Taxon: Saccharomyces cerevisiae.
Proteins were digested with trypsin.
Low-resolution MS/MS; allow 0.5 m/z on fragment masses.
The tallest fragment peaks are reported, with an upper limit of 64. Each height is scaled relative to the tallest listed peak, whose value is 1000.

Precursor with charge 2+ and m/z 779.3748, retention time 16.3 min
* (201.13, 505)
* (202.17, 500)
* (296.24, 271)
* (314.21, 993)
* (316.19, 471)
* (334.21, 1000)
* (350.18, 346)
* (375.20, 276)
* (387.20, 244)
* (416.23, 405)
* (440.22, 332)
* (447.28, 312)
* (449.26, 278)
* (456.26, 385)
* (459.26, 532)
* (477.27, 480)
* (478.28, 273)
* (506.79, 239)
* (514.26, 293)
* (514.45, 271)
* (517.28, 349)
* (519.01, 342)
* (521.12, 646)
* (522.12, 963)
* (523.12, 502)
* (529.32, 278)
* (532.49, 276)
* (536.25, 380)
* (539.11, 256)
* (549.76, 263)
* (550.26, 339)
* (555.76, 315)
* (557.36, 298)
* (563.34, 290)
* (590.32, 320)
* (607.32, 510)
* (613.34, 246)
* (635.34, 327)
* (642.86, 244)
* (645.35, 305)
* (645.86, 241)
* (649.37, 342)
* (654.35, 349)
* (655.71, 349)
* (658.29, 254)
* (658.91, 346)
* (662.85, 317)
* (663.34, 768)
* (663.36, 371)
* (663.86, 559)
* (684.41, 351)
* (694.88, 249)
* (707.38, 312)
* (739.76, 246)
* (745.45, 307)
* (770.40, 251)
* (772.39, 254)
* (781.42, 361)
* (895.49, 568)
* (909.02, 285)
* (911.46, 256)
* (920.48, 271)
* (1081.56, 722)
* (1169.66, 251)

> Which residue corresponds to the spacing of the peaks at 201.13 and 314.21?
The interval measures 113.08 and matches leucine or isoleucine (L/I), residue mass 113.08.

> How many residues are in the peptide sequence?
Number of residues: 14.

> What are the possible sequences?
EAIYGEPDHVITVD, firm

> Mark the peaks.
334.21 (y3), 447.28 (y4), 895.49 (y8), 1081.56 (y10), 201.13 (b2), 314.21 (b3), 477.27 (b4), 663.34 (b6), 506.79 (b9++), 529.32 (y5-NH3), 532.49 (y10-H2O++), 296.24 (b3-H2O), 459.26 (b4-H2O), 645.35 (b6-H2O), 449.26 (a4), 770.40 (precursor-H2O++)

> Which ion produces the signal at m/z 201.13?
m/z 201.13 is identified as b2, representing the first 2 residues (EA), charge 1+.

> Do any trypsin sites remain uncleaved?
None present.

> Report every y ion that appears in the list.
y3, y4, y8 and y10.

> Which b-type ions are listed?
b2, b3, b4, b6 and b9.